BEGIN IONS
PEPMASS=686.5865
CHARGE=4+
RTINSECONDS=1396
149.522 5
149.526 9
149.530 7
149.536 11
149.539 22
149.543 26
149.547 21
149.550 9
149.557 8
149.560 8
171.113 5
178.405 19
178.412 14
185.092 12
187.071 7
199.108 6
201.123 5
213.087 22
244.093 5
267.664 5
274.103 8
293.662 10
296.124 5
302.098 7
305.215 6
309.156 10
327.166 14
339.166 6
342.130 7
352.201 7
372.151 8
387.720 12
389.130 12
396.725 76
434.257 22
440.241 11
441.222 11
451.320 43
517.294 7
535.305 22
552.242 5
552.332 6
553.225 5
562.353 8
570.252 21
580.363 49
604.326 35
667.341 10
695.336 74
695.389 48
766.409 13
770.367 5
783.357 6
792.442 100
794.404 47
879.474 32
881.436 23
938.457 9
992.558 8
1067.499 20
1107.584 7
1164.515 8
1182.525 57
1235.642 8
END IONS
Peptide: (+304.21)-ETC(+57.02)VSGEDPTQGADLSPDEK(+304.21)
How sure: 0.99
Modifications: a TMTpro tag on the N-terminus, carbamidomethylation on C3 and a TMTpro tag on K20
Chemical formula: C101[13C]14H185N25[15N]4O45S
Error: +0.6 ppm
Share of listed intensity explained: 77%
Cleavages seen: 16 of 19
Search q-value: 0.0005
Explained peaks: y1 (451.320) | y2 (580.363) | y3 (695.389) | y4 (792.442) | y4++ (396.725) | y5 (879.474) | y5++ (440.241) | y6 (992.558) | y7 (1107.584) | y9 (1235.642) | b1 (434.257) | b2 (535.305) | b3 (695.336) | b4 (794.404) | b5 (881.436) | b6 (938.457) | b7 (1067.499) | b8 (1182.525) | y2-H2O (562.353) | y4-H2O++ (387.720) | b2-H2O (517.294) | b8-H2O (1164.515) | a3 (667.341) | a4 (766.409) | internal-PT-CO (171.113) | internal-SP (185.092) | internal-GE (187.071) | internal-PT (199.108) | internal-LS (201.123) | internal-DP (213.087) | internal-GAD (244.093) | internal-SGE (274.103) | internal-GED (302.098) | internal-PTQ-H2O (309.156) | internal-PTQ (327.166) | internal-EDP (342.130) | internal-QGAD (372.151) | internal-SGED (389.130) | internal-PTQGAD (570.252) | tag ion (305.215)

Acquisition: In terms of species, the sample is from Homo sapiens. The sample: strain: HCT116; material: cell lysate; extract: soluble fraction after 48-58 °C heat gradient; multiplexed treatments: water control, O-acetyl-ADP-ribose, ADP-ribose, nicotinamide, NAD, AMP (1 mM each). Proteins were cut into peptides with trypsin. Mass spectrometer: Orbitrap Fusion Lumos. Fragmentation method: HCD.